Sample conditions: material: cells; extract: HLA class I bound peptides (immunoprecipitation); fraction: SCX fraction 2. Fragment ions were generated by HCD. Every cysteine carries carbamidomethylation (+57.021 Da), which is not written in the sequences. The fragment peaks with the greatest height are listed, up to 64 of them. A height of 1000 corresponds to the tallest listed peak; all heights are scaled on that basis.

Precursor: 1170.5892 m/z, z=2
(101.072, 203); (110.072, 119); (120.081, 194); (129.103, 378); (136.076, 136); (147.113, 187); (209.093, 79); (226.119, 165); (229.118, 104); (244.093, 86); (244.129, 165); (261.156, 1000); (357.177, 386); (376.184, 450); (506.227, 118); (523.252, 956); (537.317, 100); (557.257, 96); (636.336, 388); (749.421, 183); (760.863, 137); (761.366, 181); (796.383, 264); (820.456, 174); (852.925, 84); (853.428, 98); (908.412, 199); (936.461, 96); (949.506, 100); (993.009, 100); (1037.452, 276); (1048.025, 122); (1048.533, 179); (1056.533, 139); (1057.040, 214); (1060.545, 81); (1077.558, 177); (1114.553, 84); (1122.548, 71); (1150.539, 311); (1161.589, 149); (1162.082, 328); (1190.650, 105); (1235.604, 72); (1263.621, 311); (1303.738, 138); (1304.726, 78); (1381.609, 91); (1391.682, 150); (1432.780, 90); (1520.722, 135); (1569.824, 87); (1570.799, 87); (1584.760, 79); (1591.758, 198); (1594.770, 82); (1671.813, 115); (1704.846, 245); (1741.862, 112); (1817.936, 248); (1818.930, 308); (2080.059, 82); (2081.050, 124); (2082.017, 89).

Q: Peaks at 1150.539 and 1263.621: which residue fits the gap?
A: The match is leucine or isoleucine (L/I): gap 113.082, residue mass 113.084.

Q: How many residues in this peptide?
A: Residues: 20.

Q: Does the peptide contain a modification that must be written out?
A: Yes. The peptide carries the following: deamidation on Q9.

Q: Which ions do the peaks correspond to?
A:
| m/z | ion |
|---|---|
| 147.113 | y1 +K |
| 261.156 | y2 +N |
| 376.184 | y3 +D |
| 523.252 | y4 +F |
| 636.336 | y5 +I |
| 749.421 | y6 +L |
| 820.456 | y7 +A |
| 949.506 | y8 +E |
| 1077.558 | y9 +Q |
| 1190.650 | y10 +I |
| 1303.738 | y11 +L |
| 1432.780 | y12 +Q[Deamidated] |
| 1569.824 | y13 +H |
| 1741.862 | y15 +GD |
| 1056.533 | y18++ +QLE |
| 229.118 | b2 +ID |
| 357.177 | b3 +Q |
| 908.412 | b8 |
| 1037.452 | b9 +Q[Deamidated] |
| 1150.539 | b10 +L |
| 1263.621 | b11 +I |
| 1391.682 | b12 +Q |
| 1520.722 | b13 +E |
| 760.863 | b13++ |
| 1591.758 | b14 +A |
| 796.383 | b14++ |
| 1704.846 | b15 +L |
| 852.925 | b15++ |
| 1817.936 | b16 +I |
| 129.103 | y1-H2O |
| 244.129 | y2-NH3 |
| 506.227 | y4-NH3 |
| 1048.025 | y18-NH3++ |
| 1122.548 | a10 |
| 1161.589 | p-H2O++ |
| 1162.082 | p-NH3++ |
| 244.093 | internal-DQ |
| 101.072 | Q immonium |
| 110.072 | H immonium |
| 120.081 | F immonium |
| 761.366 | b13++ M+1 |
| 853.428 | b15++ M+1 |
| 1048.533 | y18-NH3++ M+1 |
| 1057.040 | y18++ M+1 |
| 1818.930 | b16 M+1 |

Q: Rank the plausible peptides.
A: IDQLEGDHQ[Deamidated]LIQEALIFDNK
ID confidence: 99%
Alternatives: n/a

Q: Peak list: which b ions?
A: b2, b3, b8, b9, b10, b11, b12, b13, b14, b15 and b16.